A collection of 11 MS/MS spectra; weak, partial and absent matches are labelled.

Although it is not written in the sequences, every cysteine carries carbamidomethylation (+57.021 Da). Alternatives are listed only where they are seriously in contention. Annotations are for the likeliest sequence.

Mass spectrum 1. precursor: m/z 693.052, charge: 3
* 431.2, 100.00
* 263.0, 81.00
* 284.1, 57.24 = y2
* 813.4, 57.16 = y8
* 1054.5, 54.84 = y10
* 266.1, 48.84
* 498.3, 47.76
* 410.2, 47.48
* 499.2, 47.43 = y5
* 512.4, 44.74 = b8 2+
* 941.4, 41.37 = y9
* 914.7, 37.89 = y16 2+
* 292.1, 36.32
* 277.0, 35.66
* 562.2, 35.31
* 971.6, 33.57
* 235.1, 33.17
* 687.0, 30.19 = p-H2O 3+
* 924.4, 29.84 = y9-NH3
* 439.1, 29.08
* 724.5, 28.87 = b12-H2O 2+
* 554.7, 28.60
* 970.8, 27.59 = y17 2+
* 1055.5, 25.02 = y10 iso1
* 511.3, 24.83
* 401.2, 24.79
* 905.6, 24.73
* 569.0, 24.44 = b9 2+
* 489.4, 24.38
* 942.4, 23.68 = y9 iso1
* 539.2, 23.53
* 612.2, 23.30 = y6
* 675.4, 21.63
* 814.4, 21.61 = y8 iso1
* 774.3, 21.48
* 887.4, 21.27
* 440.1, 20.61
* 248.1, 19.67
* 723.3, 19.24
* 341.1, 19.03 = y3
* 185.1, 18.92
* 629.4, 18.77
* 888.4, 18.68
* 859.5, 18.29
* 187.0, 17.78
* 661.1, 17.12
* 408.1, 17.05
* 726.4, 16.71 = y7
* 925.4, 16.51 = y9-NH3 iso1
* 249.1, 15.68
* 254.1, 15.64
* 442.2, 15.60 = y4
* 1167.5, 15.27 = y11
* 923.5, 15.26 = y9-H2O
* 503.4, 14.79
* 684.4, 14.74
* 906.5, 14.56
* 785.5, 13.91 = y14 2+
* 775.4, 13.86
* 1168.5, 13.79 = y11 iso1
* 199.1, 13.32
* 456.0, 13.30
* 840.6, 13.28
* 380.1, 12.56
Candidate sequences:
  K[Label:13C(6)15N(2)]LEEK[Label:13C(6)15N(2)]EHLLQSNIGTGEK[Label:13C(6)15N(2)] - confident, 99%
Mods: a heavy SILAC label on K1, a heavy SILAC label on K5 and a heavy SILAC label on K18; Precursor neutral mass: 2076.134 Da

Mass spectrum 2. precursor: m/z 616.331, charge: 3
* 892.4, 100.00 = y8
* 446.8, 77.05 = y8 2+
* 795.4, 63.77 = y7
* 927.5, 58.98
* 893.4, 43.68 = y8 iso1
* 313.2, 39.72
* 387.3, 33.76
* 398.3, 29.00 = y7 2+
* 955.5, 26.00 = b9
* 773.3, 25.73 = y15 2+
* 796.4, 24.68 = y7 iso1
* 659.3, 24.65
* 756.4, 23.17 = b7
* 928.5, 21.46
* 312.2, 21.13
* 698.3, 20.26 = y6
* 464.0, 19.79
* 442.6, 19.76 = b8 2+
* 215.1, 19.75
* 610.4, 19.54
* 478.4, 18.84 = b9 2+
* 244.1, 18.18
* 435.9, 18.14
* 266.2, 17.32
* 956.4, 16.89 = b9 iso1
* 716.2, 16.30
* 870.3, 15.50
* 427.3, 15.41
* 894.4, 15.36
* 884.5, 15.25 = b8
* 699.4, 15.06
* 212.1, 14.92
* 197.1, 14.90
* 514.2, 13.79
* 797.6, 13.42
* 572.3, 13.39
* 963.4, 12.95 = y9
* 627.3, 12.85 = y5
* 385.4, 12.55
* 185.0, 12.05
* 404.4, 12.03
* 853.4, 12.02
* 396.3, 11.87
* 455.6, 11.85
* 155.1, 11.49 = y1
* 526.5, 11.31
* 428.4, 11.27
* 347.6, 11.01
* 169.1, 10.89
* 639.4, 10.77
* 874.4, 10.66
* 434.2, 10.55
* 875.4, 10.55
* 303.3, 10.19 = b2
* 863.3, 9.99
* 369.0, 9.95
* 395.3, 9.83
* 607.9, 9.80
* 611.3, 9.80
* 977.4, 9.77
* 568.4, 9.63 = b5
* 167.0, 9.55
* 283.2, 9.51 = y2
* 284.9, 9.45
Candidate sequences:
  R[Label:13C(6)15N(4)]K[Label:13C(6)15N(2)]PPAMGQAPPATNEQK[Label:13C(6)15N(2)] - confident, 99%
Mods: a heavy SILAC label on R1, a heavy SILAC label on K2 and a heavy SILAC label on K17; Precursor neutral mass: 1845.971 Da

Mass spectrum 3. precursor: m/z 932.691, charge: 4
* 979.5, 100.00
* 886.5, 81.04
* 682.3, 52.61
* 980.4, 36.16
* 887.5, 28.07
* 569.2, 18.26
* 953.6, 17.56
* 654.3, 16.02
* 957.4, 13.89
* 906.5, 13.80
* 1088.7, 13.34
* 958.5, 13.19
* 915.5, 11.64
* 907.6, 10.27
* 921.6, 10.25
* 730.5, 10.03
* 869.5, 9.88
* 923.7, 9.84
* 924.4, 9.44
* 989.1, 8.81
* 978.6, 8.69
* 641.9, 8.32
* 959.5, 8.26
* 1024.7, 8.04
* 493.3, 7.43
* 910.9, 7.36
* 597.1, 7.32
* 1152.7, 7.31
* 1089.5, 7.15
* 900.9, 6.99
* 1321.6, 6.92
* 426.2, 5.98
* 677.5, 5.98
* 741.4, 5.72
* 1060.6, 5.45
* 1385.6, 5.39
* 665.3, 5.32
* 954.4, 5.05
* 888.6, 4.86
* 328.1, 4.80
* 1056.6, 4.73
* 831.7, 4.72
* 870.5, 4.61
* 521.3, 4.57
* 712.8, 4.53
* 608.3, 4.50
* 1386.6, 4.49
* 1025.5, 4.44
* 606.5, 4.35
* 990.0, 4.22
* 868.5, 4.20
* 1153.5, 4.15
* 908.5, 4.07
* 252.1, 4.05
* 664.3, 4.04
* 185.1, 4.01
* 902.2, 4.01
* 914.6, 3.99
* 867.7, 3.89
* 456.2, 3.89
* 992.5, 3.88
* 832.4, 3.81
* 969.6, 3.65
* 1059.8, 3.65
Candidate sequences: no reliable match
Precursor neutral mass: 3726.735 Da

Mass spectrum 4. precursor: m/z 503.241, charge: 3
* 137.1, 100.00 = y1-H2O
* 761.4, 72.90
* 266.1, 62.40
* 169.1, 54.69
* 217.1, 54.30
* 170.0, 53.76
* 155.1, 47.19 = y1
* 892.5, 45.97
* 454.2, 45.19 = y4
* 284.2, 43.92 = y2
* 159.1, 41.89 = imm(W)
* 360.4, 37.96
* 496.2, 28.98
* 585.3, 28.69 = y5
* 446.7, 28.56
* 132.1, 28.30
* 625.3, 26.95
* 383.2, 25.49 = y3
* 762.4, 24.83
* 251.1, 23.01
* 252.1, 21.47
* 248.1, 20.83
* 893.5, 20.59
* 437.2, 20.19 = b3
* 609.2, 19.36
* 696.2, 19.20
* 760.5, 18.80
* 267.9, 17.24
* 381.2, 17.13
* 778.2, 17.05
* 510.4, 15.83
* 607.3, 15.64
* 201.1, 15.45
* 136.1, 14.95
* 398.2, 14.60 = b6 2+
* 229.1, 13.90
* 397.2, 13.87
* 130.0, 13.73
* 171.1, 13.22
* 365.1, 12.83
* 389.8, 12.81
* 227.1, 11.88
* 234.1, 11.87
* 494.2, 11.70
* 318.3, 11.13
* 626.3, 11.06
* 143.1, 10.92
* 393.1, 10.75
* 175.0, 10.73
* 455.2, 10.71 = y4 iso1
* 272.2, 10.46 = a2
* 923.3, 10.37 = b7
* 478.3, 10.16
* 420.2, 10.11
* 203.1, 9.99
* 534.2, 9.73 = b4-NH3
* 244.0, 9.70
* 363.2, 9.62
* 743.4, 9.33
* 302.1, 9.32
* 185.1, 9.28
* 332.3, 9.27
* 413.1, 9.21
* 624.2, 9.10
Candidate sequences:
  WLHNEDQMAVEK[Label:13C(6)15N(2)] - confident, 99%
Mods: a heavy SILAC label on K12; Precursor neutral mass: 1506.701 Da

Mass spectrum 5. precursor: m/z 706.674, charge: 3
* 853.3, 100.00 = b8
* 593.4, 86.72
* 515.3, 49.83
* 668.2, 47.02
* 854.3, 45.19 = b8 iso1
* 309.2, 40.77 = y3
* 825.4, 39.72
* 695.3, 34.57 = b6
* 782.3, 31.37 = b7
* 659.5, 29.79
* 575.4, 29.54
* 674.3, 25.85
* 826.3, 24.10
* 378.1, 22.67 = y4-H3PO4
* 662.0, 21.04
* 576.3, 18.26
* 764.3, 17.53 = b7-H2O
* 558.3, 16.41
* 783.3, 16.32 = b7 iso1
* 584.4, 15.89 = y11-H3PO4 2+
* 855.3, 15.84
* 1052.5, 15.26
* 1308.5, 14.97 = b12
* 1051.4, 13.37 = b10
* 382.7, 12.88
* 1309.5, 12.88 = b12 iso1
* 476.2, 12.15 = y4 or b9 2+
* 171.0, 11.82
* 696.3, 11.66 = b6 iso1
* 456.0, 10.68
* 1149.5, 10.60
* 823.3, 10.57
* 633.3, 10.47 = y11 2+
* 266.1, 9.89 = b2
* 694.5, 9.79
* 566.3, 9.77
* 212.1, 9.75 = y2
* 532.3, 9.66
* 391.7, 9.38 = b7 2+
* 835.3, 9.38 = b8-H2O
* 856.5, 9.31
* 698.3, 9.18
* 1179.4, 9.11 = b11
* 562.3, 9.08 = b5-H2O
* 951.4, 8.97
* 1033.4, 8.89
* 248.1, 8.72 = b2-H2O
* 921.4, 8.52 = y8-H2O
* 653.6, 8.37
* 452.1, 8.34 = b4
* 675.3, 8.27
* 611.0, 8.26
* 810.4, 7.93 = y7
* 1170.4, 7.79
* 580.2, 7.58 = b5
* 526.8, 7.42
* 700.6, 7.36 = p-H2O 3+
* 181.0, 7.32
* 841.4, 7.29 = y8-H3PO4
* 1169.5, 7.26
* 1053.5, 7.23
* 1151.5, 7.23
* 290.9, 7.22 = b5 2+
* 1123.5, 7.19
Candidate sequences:
  R[Label:13C(6)15N(4)]VGEQDSAPTQEK[Label:13C(6)15N(2)]PTS[Phospho]PGK[Label:13C(6)15N(2)] - confident, 98%
Mods: a heavy SILAC label on R1, a heavy SILAC label on K13, phosphorylation on S16 and a heavy SILAC label on K19; Precursor neutral mass: 2117.000 Da

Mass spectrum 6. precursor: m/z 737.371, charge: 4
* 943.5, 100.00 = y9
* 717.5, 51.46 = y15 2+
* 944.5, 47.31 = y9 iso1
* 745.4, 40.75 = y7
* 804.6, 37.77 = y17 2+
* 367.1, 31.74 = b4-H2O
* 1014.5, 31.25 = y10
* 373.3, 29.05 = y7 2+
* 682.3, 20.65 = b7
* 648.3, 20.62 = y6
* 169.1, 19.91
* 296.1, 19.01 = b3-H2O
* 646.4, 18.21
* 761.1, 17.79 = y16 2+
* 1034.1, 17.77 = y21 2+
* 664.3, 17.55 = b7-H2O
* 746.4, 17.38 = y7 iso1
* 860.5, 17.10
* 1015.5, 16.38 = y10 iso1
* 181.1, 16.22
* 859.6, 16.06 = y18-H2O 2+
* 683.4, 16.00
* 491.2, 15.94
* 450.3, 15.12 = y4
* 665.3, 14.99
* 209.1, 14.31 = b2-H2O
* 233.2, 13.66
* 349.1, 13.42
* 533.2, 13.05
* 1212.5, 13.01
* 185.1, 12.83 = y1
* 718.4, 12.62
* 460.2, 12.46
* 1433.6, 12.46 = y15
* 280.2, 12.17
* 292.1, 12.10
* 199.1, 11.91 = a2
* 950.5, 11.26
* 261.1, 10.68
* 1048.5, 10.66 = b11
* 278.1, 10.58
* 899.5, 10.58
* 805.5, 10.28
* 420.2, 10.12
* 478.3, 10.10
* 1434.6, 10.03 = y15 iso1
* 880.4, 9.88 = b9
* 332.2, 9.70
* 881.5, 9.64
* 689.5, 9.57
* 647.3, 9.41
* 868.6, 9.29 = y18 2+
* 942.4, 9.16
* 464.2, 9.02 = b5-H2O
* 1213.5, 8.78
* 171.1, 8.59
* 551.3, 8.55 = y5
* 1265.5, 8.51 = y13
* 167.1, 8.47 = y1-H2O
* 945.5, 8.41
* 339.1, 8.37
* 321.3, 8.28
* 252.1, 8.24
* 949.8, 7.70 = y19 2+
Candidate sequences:
  EPSAPSIPTPAYQSSPAGGHAPTPPTPAPR[Label:13C(6)15N(4)] - confident, 99%
Mods: a heavy SILAC label on R30; Precursor neutral mass: 2945.455 Da

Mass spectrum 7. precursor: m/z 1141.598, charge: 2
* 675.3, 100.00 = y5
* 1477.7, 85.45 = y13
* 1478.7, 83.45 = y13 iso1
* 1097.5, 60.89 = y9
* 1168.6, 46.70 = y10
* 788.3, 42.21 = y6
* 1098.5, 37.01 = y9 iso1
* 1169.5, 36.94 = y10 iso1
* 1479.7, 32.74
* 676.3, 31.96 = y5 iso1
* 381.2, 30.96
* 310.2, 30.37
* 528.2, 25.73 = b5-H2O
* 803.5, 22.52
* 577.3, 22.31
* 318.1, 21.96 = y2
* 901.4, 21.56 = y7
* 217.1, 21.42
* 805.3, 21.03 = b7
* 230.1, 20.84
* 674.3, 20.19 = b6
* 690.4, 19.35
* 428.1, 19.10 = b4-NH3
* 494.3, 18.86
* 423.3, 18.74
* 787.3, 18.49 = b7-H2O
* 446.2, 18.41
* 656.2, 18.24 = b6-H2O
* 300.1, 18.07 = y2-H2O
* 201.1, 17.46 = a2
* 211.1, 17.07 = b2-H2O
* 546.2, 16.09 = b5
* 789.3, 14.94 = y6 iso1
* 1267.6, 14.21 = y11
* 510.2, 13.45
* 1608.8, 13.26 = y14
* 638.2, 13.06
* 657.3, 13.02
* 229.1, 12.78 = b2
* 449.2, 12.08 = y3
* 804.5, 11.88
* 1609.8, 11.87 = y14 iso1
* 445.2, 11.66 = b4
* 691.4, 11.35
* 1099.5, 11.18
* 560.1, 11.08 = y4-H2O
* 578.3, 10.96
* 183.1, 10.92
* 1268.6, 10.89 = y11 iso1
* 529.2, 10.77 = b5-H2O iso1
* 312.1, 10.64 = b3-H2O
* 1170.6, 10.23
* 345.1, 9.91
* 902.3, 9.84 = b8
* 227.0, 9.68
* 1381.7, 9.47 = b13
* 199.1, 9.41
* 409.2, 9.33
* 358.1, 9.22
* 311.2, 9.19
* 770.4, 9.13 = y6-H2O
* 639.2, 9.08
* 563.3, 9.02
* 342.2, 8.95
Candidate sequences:
  EVTDTQMPLVAPVILPEMYK[Label:13C(6)15N(2)] - confident, 99%
Mods: a heavy SILAC label on K20; Precursor neutral mass: 2281.181 Da

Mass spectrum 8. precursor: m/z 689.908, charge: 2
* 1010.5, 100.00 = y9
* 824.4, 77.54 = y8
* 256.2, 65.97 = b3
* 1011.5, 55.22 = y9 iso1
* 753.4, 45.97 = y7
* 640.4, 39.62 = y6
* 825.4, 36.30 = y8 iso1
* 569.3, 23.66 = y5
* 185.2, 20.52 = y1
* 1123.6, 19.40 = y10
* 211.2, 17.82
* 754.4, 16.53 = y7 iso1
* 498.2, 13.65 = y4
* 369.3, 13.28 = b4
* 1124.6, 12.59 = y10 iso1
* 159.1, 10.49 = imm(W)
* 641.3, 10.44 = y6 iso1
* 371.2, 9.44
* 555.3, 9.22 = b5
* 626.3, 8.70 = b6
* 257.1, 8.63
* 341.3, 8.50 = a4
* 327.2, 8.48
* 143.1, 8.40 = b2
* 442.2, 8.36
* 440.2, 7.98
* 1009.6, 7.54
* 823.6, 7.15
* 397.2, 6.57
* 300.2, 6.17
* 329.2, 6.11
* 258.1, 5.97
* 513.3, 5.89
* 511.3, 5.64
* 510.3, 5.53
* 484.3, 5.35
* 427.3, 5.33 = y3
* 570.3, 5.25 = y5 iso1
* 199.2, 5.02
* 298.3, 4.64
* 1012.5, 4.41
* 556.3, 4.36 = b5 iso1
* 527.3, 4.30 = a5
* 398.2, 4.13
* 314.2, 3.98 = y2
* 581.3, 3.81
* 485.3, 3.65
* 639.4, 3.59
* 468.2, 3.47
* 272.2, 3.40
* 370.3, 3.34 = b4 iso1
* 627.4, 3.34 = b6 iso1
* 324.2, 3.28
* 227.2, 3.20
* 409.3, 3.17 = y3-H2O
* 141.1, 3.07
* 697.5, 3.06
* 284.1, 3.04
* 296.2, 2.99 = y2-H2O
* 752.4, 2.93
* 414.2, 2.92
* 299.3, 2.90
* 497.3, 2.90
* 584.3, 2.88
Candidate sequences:
  AALLWALAAALER[Label:13C(6)15N(4)] - confident, 99%
Mods: a heavy SILAC label on R13; Precursor neutral mass: 1377.801 Da

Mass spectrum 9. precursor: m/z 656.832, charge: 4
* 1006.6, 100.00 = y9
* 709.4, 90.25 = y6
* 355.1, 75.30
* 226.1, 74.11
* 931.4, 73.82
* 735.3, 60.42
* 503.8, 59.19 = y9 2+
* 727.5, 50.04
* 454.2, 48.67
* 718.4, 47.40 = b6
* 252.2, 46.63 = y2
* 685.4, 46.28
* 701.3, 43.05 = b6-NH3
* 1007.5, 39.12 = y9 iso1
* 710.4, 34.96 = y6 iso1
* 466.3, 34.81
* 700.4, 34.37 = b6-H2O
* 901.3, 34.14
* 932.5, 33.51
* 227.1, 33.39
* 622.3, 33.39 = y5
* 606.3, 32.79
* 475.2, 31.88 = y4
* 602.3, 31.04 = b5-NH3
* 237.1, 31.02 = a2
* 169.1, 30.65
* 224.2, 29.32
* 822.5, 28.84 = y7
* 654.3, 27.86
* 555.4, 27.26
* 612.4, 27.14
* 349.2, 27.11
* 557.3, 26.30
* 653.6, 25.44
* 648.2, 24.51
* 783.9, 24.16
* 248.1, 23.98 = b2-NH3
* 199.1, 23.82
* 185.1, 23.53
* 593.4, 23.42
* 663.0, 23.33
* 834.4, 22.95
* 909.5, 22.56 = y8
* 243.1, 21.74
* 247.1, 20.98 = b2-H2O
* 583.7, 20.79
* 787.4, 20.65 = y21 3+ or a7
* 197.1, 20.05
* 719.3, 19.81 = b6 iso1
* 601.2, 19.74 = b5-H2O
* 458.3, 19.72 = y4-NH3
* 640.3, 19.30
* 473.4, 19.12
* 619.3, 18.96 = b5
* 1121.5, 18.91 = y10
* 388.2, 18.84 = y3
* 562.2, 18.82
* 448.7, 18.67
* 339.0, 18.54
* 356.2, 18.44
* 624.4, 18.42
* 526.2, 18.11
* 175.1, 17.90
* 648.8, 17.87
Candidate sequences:
  QK[Label:13C(6)15N(2)]PQEVPQENGMEDPSISFSK[Label:13C(6)15N(2)]PK[Label:13C(6)15N(2)] - confident, 99%
Mods: a heavy SILAC label on K2, a heavy SILAC label on K21 and a heavy SILAC label on K23; Precursor neutral mass: 2623.299 Da

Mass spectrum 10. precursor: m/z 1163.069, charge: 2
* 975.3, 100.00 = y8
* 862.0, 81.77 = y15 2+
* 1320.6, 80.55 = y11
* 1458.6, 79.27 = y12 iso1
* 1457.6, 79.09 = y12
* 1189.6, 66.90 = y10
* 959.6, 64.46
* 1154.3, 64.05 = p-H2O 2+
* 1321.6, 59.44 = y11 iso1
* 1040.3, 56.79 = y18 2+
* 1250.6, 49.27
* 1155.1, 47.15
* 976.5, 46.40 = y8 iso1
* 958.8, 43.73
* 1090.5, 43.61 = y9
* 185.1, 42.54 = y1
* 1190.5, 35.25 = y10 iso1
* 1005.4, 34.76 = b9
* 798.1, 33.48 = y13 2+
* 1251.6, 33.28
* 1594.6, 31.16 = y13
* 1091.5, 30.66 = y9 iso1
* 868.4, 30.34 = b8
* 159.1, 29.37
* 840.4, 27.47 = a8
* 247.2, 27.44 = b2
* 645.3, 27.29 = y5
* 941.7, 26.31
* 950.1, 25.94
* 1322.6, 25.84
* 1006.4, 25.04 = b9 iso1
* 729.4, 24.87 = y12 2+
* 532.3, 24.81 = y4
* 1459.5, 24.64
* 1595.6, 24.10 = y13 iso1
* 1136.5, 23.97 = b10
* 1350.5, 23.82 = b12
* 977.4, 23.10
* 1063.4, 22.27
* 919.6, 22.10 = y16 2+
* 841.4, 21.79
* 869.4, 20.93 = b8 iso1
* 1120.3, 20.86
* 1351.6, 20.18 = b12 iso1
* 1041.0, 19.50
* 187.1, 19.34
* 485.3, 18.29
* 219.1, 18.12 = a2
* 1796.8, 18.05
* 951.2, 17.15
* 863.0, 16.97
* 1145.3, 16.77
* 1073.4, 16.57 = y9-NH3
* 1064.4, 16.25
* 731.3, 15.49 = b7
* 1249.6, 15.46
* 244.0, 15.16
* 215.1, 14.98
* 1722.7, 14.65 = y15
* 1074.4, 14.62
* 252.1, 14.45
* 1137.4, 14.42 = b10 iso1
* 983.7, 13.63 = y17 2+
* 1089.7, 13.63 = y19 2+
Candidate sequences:
  FVLQDGAHHMVDSNEISFIR[Label:13C(6)15N(4)] - confident, 99%
Mods: a heavy SILAC label on R20; Precursor neutral mass: 2324.123 Da

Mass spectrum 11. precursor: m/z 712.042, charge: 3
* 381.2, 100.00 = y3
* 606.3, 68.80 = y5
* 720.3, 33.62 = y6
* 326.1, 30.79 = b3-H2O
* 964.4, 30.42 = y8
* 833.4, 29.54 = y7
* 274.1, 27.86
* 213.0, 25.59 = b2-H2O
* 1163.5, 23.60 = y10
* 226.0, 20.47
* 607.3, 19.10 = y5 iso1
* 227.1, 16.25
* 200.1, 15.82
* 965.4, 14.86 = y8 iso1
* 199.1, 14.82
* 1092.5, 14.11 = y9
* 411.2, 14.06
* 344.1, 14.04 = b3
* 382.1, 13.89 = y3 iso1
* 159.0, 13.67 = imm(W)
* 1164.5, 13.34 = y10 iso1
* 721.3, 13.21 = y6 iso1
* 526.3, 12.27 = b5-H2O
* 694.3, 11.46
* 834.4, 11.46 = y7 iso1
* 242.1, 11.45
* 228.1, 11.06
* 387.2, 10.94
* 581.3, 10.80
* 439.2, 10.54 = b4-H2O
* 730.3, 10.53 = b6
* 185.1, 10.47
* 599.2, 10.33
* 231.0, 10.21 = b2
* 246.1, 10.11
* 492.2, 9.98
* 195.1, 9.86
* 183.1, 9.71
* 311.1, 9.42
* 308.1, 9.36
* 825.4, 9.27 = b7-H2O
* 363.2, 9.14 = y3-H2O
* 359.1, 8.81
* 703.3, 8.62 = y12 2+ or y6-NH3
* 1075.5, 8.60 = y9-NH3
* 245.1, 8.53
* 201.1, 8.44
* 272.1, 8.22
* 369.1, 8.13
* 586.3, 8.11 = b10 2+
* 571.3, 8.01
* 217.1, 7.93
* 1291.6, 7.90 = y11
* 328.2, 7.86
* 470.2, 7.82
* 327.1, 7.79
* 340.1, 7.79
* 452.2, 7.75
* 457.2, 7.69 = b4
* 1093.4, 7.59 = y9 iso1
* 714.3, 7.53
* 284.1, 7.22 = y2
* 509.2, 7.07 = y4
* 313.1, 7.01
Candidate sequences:
  ETLISWLQAQMLNPQPEK[Label:13C(6)15N(2)] - confident, 99%
Mods: a heavy SILAC label on K18; Precursor neutral mass: 2133.104 Da

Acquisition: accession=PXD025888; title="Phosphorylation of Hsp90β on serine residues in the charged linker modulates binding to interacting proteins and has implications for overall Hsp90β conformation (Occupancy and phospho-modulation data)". Organism of origin: Homo sapiens. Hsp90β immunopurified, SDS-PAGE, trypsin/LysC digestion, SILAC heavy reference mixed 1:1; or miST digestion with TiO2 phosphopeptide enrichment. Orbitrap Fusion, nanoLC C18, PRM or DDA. Data acquired on Orbitrap Fusion. Fragment m/z values are accurate only to about 0.5.